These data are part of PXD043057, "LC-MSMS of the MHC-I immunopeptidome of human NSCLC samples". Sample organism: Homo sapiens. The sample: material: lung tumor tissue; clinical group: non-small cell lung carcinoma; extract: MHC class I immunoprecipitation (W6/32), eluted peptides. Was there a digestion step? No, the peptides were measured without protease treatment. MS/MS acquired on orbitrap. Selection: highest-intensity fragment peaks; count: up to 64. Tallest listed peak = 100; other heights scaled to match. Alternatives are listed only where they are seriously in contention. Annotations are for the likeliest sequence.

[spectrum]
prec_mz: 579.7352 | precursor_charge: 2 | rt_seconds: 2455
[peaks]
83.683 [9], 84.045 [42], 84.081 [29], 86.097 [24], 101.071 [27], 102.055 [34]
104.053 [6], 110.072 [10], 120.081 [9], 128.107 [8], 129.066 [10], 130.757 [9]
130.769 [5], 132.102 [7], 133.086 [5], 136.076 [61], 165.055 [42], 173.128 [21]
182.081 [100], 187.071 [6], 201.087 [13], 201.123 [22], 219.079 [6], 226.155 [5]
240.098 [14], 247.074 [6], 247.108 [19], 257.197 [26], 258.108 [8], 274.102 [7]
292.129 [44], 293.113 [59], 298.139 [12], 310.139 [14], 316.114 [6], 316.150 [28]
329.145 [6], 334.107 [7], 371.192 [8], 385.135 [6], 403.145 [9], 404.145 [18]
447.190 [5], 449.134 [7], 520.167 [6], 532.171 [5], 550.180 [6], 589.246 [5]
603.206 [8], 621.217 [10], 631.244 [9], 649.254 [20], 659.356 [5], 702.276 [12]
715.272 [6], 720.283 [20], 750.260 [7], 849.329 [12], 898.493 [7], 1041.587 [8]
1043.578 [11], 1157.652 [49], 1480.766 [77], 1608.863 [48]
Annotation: 182.08 is y1; 310.14 is y2; 201.12 is b2; 316.15 is b3; 447.19 is b4; 649.25 is b6; 720.28 is b7; 849.33 is b8; 292.13 is y2-H2O; 293.11 is y2-NH3; 298.14 is b3-H2O; 631.24 is b6-H2O; 702.28 is b7-H2O; 173.13 is a2; 274.10 is int SDA; 316.11 is int DAE; 329.15 is int AEQ; 334.11 is int DMS; 403.15 is int SDAE; 449.13 is int DMSD; 84.05 is imm E-H2O; 101.07 is imm Q; 102.06 is imm E; 104.05 is imm M; 136.08 is imm Y
Leading candidate: VTDMSDAEQY
Assignment confidence: 99%
Theoretical neutral mass: 1157.4547 Da
Matched intensity: 51%
Protein's organism: Homo sapiens
Neutral mass: 1157.456 Da
Residues whose order the peaks leave open: V1-T2, S5-D6